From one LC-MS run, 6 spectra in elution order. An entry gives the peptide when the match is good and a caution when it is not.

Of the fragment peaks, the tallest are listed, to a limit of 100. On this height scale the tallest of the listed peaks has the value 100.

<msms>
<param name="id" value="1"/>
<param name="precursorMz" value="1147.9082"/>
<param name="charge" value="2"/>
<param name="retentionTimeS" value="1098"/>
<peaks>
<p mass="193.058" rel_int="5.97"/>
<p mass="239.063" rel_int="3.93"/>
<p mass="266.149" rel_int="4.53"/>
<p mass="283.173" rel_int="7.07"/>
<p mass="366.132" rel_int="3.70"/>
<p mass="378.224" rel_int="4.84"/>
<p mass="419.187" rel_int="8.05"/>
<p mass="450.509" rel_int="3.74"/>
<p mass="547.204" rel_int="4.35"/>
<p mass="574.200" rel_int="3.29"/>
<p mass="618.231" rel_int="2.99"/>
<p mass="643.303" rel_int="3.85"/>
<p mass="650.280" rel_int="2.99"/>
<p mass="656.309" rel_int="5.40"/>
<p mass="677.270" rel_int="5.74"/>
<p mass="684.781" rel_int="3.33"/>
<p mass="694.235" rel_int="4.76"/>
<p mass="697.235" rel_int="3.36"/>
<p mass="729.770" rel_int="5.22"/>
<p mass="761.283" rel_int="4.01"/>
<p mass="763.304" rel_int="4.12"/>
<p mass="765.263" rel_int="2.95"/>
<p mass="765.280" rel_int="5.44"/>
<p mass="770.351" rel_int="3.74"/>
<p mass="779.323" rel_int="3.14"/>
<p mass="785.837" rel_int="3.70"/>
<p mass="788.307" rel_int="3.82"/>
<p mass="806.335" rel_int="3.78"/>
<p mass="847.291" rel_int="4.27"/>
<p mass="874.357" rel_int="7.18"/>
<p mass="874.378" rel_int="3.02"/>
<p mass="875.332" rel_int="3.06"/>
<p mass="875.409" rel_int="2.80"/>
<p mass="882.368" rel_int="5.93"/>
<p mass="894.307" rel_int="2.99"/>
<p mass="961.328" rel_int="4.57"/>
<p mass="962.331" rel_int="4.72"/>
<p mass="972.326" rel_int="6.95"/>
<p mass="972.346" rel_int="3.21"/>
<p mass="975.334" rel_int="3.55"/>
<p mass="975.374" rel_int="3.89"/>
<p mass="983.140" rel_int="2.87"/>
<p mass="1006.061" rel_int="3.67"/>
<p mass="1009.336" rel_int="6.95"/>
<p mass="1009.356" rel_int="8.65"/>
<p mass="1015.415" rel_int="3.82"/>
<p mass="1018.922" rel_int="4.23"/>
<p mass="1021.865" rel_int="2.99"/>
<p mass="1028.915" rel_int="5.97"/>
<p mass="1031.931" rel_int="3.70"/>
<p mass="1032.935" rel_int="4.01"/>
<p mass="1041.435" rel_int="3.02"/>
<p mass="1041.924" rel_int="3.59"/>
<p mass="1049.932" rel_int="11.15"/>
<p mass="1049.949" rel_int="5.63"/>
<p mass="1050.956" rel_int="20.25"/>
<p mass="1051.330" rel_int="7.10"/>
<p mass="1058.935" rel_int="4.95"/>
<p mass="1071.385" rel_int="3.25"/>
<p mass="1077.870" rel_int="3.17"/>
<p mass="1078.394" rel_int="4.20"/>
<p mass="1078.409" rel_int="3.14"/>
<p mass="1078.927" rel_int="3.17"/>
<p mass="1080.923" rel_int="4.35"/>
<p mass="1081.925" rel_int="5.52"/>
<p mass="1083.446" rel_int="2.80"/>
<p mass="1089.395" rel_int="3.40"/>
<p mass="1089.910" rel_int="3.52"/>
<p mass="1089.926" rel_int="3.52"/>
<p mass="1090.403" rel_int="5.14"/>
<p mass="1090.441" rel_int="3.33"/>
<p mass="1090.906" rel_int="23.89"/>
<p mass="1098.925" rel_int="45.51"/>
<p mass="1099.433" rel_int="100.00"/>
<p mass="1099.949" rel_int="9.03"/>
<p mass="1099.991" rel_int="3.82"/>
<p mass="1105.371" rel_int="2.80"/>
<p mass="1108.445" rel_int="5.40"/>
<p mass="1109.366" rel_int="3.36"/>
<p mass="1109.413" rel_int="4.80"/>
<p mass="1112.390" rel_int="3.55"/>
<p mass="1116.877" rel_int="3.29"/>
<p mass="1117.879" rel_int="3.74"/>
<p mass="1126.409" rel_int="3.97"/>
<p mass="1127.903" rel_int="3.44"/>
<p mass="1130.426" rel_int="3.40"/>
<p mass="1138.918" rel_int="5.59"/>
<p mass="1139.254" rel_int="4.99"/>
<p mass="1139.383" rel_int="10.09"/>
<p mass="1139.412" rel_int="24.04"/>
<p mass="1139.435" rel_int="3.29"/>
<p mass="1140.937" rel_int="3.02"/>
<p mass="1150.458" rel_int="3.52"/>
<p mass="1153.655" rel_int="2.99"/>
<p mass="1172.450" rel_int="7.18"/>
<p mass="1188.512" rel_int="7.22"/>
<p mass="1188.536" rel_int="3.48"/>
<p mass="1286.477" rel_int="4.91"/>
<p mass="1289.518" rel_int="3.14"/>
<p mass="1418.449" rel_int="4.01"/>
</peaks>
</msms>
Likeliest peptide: not identified

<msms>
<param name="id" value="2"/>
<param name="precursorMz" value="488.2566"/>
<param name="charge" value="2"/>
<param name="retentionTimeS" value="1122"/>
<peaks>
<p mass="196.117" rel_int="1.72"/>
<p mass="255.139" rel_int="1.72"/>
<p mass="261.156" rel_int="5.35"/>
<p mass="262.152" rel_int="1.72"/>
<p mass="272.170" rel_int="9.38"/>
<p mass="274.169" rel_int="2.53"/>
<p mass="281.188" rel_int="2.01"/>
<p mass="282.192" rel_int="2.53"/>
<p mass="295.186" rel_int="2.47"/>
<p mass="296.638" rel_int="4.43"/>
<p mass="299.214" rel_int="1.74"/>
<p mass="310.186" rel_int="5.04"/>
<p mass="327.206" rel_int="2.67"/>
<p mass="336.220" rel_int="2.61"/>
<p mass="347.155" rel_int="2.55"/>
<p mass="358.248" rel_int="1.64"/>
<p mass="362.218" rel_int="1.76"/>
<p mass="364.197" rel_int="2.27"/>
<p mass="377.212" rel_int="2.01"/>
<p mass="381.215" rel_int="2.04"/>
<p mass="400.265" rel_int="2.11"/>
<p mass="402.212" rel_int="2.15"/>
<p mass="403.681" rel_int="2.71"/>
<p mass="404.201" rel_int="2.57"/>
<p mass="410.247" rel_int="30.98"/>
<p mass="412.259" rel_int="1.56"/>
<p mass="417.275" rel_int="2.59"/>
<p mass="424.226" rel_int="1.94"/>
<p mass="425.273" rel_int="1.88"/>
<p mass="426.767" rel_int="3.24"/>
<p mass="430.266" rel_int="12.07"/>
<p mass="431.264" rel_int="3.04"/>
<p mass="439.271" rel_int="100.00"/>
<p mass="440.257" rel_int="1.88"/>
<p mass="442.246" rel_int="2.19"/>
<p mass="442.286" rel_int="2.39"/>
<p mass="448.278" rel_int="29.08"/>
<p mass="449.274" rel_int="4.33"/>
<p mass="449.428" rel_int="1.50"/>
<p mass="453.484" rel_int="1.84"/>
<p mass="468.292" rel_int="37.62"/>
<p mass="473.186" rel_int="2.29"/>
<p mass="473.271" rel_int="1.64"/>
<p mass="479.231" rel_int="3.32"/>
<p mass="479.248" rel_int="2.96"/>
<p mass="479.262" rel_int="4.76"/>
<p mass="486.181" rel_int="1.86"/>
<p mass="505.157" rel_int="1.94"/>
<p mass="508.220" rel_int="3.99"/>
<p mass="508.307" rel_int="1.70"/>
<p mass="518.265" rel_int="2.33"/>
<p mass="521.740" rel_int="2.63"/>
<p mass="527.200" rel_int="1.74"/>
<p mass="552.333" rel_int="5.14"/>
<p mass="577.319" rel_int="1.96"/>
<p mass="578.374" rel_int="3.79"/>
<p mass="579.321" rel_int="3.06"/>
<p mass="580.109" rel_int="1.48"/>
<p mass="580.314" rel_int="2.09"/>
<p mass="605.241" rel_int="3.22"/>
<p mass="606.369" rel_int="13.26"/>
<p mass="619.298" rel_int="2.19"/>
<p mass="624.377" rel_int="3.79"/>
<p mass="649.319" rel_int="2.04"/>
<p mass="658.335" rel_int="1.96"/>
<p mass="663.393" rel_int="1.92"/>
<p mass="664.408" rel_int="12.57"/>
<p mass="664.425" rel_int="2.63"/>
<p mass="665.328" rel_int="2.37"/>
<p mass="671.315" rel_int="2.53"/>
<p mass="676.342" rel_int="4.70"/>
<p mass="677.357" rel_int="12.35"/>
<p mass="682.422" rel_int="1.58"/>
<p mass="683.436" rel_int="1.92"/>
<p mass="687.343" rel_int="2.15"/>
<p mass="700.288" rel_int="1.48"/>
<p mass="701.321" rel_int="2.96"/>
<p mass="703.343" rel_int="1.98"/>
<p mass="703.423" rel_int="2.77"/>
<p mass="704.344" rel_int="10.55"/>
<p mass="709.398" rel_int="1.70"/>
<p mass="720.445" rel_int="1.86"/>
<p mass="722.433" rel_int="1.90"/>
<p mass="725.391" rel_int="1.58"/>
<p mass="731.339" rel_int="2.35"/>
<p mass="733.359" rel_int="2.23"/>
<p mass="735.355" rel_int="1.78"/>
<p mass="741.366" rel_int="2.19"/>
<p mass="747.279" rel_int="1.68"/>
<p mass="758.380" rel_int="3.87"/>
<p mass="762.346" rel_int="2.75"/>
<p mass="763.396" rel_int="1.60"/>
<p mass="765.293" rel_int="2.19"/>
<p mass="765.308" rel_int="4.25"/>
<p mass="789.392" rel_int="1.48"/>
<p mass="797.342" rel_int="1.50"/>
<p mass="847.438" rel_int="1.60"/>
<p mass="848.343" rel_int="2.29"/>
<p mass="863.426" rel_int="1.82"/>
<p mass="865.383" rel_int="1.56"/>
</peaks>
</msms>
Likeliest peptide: GRIT(+79.97)PVPR (confidence 0.75) or something unlisted (confidence 0.25)
Peak labels:
* 439.271 = precursor-H3PO4++
* 468.292 = y4+
* 410.247 = b4-H3PO4+
* 606.369 = b6-H3PO4+
* 664.408 = y6-H3PO4+
* 704.344 = b6+
* 272.170 = y2+
* 310.186 = b3-NH3+
* 508.220 = b4+
* 479.248 = precursor-H2O++
* 703.423 = b7-H3PO4+
* 327.206 = b3+
* 649.319 = y5+
* 299.214 = a3+
* 196.117 = b2-H2O+
* 255.139 = y2-NH3+

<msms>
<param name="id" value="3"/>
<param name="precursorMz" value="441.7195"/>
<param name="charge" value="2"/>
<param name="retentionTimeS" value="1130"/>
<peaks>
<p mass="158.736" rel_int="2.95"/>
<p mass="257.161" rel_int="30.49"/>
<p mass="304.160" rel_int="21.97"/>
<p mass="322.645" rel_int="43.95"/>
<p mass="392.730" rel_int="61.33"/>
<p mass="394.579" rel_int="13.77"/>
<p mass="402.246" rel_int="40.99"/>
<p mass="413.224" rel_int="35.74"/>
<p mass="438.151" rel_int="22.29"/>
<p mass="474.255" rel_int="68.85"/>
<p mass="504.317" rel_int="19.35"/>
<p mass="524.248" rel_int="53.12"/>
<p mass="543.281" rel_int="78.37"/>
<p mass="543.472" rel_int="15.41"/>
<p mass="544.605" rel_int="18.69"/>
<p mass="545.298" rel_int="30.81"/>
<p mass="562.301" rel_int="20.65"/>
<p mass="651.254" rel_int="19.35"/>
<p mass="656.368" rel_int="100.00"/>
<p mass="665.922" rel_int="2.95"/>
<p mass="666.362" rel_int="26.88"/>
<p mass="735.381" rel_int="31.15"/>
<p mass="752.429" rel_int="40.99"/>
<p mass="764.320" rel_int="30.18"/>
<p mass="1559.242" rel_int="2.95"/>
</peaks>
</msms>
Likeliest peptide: FFTQPDK (confidence 0.35) or something unlisted (confidence 0.65)
Peak labels:
* 524.248 = b4+
* 735.381 = y6+

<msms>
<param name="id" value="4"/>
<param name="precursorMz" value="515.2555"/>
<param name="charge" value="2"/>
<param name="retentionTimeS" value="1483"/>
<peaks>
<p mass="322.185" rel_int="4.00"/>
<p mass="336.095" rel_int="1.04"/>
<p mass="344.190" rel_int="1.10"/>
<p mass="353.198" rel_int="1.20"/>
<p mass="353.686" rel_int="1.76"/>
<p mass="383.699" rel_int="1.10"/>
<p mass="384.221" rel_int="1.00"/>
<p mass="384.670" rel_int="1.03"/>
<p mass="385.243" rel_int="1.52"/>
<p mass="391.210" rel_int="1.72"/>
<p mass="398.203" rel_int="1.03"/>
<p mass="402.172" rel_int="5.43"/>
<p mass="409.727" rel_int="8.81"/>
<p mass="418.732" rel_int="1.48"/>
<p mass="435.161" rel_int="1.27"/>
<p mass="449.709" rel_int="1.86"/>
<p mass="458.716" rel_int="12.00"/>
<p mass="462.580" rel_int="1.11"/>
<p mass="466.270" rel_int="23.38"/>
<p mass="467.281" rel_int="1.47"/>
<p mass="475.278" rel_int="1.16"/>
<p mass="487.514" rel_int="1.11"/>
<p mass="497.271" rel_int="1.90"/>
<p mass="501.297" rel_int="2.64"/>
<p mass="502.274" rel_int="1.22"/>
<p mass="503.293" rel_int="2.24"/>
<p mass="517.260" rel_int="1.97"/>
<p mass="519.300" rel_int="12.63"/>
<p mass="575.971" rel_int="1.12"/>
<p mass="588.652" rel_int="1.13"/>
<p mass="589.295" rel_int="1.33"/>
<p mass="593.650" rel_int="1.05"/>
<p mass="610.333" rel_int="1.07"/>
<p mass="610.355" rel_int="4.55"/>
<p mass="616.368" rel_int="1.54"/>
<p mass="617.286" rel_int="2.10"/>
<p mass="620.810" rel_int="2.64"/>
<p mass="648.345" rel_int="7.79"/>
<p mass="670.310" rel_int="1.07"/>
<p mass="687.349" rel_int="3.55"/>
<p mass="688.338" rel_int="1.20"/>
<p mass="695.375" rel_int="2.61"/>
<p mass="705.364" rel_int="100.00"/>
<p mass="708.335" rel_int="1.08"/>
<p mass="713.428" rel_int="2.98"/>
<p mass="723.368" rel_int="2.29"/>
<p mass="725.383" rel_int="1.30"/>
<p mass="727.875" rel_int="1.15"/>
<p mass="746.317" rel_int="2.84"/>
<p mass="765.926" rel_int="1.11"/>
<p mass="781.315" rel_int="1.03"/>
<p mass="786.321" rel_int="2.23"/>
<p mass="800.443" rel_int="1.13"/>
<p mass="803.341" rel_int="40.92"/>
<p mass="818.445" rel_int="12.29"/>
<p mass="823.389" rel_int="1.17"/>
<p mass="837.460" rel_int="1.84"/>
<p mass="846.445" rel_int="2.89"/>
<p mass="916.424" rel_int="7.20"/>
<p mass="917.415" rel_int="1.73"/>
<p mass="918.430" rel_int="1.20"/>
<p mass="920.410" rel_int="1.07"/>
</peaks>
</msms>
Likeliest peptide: IIGEKS(+79.97)FR (confidence 0.95)
Chemical formula: C43H73N12O15P
Matched intensity: 79%
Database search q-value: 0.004
Residues the ladder does not order: K5-S6, F7-R8
Peak labels:
* 705.364 = y6-H3PO4+
* 803.341 = y6+
* 466.270 = precursor-H3PO4++
* 519.300 = y4-H3PO4+
* 818.445 = y7-H3PO4+
* 458.716 = y7++
* 409.727 = y7-H3PO4++
* 648.345 = y5-H3PO4+
* 916.424 = y7+
* 402.172 = y6++
* 610.355 = b6-H3PO4+
* 322.185 = y2+
* 746.317 = y5+
* 786.321 = y6-NH3+
* 617.286 = y4+
* 449.709 = y7-H2O++
* 391.210 = y3-H3PO4+
* 708.335 = b6+

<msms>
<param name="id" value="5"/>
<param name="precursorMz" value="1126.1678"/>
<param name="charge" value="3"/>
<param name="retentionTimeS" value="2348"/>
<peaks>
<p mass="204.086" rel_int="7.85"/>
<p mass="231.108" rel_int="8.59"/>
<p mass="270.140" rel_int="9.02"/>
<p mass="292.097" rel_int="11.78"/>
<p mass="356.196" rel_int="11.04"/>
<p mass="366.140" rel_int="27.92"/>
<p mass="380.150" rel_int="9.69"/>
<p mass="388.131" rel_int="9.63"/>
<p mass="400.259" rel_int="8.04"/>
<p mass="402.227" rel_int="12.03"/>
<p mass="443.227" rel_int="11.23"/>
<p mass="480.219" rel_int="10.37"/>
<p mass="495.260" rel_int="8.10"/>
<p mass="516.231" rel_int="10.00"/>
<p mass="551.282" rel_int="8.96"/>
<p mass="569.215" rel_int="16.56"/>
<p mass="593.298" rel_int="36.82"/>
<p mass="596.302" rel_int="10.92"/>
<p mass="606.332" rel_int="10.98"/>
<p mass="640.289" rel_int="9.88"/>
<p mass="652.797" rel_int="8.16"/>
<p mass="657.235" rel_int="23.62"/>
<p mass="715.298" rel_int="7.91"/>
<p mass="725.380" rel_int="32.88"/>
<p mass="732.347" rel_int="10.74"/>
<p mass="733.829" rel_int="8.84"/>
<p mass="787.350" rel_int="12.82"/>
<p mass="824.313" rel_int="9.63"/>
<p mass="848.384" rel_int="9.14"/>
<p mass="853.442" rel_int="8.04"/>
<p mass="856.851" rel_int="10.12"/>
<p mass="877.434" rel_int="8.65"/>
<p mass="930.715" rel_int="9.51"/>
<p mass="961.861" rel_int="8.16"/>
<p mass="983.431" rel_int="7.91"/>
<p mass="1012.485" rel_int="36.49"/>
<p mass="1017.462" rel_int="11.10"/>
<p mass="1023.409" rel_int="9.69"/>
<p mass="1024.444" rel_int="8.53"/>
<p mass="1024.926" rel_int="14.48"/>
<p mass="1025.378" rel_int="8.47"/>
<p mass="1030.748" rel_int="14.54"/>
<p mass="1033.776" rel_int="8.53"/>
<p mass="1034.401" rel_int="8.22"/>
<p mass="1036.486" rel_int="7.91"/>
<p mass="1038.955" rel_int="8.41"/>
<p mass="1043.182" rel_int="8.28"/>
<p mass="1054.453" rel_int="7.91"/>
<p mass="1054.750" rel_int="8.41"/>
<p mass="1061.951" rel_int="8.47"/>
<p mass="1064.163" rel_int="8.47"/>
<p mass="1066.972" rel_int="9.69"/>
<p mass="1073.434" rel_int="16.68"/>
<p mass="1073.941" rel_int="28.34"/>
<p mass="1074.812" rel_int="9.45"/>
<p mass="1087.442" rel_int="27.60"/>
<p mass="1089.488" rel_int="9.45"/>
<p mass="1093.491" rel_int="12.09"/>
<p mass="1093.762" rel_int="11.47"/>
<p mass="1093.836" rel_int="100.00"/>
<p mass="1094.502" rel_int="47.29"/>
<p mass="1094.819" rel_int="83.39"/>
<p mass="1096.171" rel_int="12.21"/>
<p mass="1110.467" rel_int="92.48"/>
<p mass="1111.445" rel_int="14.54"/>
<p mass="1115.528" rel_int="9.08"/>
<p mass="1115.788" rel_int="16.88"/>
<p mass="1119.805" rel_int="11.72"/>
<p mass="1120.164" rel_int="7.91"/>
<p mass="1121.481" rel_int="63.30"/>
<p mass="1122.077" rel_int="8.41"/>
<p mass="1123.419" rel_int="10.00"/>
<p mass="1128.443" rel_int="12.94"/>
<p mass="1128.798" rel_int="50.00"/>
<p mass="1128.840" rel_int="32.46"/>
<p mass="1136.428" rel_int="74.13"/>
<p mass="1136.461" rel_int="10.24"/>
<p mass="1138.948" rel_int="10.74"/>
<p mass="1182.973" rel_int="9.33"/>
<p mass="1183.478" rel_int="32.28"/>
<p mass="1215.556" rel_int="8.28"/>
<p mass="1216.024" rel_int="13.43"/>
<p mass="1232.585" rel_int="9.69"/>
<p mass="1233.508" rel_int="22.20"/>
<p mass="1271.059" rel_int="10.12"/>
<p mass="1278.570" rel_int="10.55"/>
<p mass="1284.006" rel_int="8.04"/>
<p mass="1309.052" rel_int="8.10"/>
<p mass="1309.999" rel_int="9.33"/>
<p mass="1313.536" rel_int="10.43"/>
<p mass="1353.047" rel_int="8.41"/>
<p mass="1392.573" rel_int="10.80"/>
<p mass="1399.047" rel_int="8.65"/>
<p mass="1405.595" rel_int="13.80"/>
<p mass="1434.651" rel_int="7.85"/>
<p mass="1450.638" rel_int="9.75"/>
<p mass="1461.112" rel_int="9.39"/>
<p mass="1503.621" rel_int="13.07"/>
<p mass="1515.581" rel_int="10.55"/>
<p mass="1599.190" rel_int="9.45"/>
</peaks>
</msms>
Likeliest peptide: AWY(+79.97)DNHREALLKGGFDGEYQDDSLDLLR (confidence 0.25) or something unlisted (confidence 0.75)
Peak labels:
* 1012.485 = y18-NH3++
* 1216.024 = b20++
* 1061.951 = b18-NH3++
* 1120.164 = precursor-H2O+++

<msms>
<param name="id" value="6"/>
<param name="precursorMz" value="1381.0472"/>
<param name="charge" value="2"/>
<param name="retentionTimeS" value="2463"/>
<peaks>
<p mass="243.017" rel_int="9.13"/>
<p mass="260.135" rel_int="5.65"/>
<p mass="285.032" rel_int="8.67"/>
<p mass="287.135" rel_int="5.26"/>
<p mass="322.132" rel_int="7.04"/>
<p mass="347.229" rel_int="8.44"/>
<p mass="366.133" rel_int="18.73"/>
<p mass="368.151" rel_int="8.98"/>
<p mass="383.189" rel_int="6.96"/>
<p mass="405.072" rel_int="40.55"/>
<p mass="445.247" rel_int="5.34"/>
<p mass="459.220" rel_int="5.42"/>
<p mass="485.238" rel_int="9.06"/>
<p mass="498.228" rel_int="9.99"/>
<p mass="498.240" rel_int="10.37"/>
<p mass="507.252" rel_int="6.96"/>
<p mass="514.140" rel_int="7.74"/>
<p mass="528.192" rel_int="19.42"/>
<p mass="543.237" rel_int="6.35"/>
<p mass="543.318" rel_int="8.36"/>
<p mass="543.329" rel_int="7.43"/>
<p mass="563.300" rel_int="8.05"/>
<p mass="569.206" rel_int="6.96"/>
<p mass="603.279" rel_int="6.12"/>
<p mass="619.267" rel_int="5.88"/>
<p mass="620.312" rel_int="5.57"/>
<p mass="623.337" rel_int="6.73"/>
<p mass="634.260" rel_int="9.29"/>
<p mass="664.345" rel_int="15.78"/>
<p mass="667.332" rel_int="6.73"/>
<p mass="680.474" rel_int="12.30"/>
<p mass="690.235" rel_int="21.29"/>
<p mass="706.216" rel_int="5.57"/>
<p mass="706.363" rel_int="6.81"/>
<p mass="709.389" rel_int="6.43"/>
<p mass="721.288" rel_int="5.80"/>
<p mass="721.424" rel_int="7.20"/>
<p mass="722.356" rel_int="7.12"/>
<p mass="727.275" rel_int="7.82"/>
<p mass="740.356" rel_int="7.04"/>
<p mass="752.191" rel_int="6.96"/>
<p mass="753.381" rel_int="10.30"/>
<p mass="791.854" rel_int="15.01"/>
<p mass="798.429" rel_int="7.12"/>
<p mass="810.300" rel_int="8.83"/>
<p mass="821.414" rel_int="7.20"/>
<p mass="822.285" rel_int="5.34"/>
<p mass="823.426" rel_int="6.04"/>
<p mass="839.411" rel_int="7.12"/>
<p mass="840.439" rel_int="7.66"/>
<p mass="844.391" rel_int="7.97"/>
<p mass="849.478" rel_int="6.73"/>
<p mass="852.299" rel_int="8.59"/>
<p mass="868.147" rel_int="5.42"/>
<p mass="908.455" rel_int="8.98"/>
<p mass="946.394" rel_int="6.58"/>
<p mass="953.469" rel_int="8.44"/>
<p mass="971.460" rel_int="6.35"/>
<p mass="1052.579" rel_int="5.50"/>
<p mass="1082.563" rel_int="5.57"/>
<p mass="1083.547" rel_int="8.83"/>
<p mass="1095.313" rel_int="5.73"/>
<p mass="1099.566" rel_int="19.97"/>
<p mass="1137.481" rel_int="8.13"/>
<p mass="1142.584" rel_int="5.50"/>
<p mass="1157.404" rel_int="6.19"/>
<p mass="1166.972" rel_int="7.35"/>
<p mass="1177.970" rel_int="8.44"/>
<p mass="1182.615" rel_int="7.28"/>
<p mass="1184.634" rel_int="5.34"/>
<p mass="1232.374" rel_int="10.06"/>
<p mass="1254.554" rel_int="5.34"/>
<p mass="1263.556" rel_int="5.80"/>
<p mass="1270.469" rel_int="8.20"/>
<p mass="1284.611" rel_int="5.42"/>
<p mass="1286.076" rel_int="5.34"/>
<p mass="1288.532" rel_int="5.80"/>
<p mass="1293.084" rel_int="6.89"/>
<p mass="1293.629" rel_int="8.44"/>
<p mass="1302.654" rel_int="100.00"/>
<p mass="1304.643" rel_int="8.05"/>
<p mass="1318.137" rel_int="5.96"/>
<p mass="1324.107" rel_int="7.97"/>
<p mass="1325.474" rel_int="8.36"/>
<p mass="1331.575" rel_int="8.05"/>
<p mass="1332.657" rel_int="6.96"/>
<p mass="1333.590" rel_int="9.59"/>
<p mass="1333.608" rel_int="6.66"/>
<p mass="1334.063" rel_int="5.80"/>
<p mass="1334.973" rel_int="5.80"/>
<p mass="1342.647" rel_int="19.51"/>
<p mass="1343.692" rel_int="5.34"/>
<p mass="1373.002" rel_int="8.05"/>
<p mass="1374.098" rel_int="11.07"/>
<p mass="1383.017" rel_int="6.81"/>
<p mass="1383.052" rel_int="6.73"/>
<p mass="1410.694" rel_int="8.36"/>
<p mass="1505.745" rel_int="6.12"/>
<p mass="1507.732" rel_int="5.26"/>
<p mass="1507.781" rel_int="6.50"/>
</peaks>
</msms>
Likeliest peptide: no reliable match

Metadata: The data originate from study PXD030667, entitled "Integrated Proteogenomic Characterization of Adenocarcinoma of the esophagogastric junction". The sample originates from Homo sapiens. The protease here was trypsin. Data acquired on autoflex.